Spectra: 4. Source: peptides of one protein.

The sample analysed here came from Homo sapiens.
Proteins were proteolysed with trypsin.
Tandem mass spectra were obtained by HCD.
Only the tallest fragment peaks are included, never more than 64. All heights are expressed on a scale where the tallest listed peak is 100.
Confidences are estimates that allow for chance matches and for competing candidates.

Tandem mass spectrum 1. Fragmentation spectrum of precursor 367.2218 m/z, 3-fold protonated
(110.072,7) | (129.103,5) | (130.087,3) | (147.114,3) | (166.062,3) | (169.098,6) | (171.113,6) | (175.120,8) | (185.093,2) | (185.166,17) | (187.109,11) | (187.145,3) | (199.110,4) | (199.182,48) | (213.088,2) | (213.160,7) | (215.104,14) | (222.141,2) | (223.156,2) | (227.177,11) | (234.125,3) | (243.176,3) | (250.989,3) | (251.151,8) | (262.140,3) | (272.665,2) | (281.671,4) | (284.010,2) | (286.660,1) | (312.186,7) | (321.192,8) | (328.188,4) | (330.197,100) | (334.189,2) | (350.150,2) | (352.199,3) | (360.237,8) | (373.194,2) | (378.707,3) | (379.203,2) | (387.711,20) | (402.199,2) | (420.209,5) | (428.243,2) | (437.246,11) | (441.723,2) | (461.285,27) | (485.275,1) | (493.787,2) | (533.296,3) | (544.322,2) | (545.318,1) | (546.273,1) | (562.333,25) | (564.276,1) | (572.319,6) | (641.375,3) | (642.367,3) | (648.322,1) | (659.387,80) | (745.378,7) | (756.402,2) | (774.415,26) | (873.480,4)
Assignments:
y(1) +R 175.120
y(3) +GK 360.237
y(4) +T 461.285
y(5) +T 562.333
y(5)++ 281.671
y(6) +P 659.387
y(6)++ 330.197
y(7) +D 774.415
y(7)++ 387.711
y(8) +V 873.480
y(8)++ 437.246
y(9)++ +I 493.787
b(2) +II 227.177
y(4)-H2O++ 222.141
y(5)-H2O 544.322
y(5)-H2O++ 272.665
y(6)-H2O 641.375
y(6)-H2O++ 321.192
y(7)-H2O 756.402
y(7)-H2O++ 378.707
y(8)-H2O++ 428.243
y(9)-NH3++ 485.275
a(2) 199.182
PT-CO internal 171.113
DP-CO internal 185.093
IV-CO internal 185.166
VD-CO internal 187.109
PT internal 199.110
DP internal 213.088
IV internal 213.160
VD internal 215.104
IVD internal 328.188
Top hit: IIVDPTTGKR
Assignment confidence: confident
Alternative assignments: none found

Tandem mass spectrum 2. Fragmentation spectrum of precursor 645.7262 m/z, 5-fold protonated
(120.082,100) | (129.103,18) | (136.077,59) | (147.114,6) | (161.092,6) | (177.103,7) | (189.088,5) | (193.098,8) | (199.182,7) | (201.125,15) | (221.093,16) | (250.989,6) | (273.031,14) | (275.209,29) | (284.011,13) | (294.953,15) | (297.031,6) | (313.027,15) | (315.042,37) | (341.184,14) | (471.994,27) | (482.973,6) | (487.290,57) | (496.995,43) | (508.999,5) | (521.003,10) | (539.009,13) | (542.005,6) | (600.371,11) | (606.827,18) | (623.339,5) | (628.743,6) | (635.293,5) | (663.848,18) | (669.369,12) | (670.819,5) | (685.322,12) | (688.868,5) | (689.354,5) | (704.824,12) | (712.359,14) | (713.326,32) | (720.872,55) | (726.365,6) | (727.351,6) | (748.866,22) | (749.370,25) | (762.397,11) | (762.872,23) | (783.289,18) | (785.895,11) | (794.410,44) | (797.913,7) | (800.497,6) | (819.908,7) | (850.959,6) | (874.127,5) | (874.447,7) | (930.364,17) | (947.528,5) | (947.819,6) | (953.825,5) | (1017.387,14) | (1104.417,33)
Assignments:
y(1) +K 147.114
y(2) +K 275.209
y(4) +PD 487.290
y(5) +L 600.371
y(7) +SL 800.497
y(8) +M[Oxidation] 947.528
y(11)++ +GAH 606.827
y(12)++ +N 663.848
y(13)++ +N 720.872
y(14)++ +F 794.410
y(15)++ +L 850.959
b(2) +YG 221.093
b(11)++ 635.293
b(13)++ +VG 713.326
b(14)++ +V 762.872
y(1)-H2O 129.103
y(13)-CH4SO++ 688.868
y(13)-NH3++ 712.359
y(14)-NH3++ 785.895
b(13)-NH3++ 704.824
a(2) 193.098
LS internal 201.125
PDK internal 341.184
imm F 120.082
imm Y 136.077
Top hit: YGFGYQLSDHTVGVLFNNGAHM[Oxidation]SLLPDKK
Assignment confidence: confident
Alternative assignments: none found

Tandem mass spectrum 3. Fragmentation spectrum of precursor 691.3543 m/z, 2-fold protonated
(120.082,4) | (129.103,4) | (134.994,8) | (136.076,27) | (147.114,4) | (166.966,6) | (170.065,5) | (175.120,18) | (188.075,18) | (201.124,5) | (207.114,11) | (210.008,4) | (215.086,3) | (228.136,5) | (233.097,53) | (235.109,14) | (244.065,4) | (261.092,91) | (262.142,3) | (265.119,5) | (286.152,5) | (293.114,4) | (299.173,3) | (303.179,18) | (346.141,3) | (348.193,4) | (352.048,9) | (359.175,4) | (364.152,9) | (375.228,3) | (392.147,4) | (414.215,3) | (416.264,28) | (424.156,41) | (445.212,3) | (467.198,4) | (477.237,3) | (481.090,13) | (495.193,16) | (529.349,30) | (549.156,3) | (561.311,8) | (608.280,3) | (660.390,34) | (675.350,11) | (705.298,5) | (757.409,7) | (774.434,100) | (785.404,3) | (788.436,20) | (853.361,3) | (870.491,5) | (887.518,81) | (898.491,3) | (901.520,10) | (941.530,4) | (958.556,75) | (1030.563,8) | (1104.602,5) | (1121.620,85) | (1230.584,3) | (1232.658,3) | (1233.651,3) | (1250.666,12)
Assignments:
y(1) +R 175.120
y(2) +Q 303.179
y(3) +L 416.264
y(4) +L 529.349
y(5) +M 660.390
y(6) +N 774.434
y(7) +L 887.518
y(8) +A 958.556
y(9) +Y 1121.620
y(9)++ 561.311
y(10) +E 1250.666
b(2) +ME 261.092
b(3) +Y 424.156
b(4) +A 495.193
b(5) +L 608.280
b(7) +NM 853.361
y(2)-NH3 286.152
y(6)-NH3 757.409
y(7)-NH3 870.491
y(8)-NH3 941.530
y(9)-NH3 1104.602
y(10)-H2O 1232.658
b(6)-NH3 705.298
a(2) 233.097
a(4) 467.198
YA-CO internal 207.114
LN internal 228.136
YA internal 235.109
EY-CO internal 265.119
EY internal 293.114
ALN internal 299.173
EYA-H2O internal 346.141
YAL internal 348.193
LNM internal 359.175
EYA internal 364.152
EYAL internal 477.237
imm Y 136.076
y(10)-H2O iso1 1233.651
Top hit: MEYALNMLLQR
Assignment confidence: confident
Alternative assignments: none found

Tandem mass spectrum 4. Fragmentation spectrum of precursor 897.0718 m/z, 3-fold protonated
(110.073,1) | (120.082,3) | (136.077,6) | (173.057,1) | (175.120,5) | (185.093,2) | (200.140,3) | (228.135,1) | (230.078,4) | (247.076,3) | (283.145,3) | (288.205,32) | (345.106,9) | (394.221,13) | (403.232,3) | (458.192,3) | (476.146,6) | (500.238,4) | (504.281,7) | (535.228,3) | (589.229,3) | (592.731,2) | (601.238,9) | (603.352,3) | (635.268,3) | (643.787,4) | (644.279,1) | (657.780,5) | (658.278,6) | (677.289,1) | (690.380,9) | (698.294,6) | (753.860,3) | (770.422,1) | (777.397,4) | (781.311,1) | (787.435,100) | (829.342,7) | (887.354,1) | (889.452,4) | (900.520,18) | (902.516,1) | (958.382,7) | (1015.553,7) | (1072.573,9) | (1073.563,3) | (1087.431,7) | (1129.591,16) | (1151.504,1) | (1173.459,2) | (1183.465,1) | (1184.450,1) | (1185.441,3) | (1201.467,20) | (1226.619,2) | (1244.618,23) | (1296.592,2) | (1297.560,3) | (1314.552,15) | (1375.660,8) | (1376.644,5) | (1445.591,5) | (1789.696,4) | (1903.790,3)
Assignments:
y(1) +R 175.120
y(2) +I 288.205
y(3) +D 403.232
y(4) +T 504.281
y(5) +V 603.352
y(6) +S 690.380
y(7) +P 787.435
y(7)++ 394.221
y(8) +L 900.520
y(9) +D 1015.553
y(10) +G 1072.573
y(11) +G 1129.591
y(12) +D 1244.618
y(13) +M 1375.660
b(4) 535.228
b(5) +Y 698.294
b(6) +M 829.342
b(7) +E 958.382
b(8) +E 1087.431
b(9) +N 1201.467
b(9)++ 601.238
b(10) +L 1314.552
b(10)++ 657.780
b(11) +M 1445.591
b(15) 1789.696
y(12)-H2O 1226.619
b(9)-H2O 1183.465
b(9)-NH3 1184.450
b(9)-NH3++ 592.731
a(2) 283.145
DG internal 173.057
PS internal 185.093
NL-CO internal 200.140
NL internal 228.135
DGG internal 230.078
MD internal 247.076
DGGD internal 345.106
PSVTD internal 500.238
imm H 110.073
imm F 120.082
imm Y 136.077
b(10)++ iso1 658.278
Top hit: YFSHYMEENLMDGGDLPSVTDIR
Assignment confidence: confident
Alternative assignments: none found

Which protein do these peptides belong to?
Serine/threonine-protein kinase PLK2 (PLK2, Q9NYY3).

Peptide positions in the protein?
IIVDPTTGKR (72-81), YGFGYQLSDHTVGVLFNNGAHMSLLPDKK (514-542), YFSHYMEENLMDGGDLPSVTDIR (574-596), MEYALNMLLQR (673-683).

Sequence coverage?
73 of 685 residues; coverage 11%.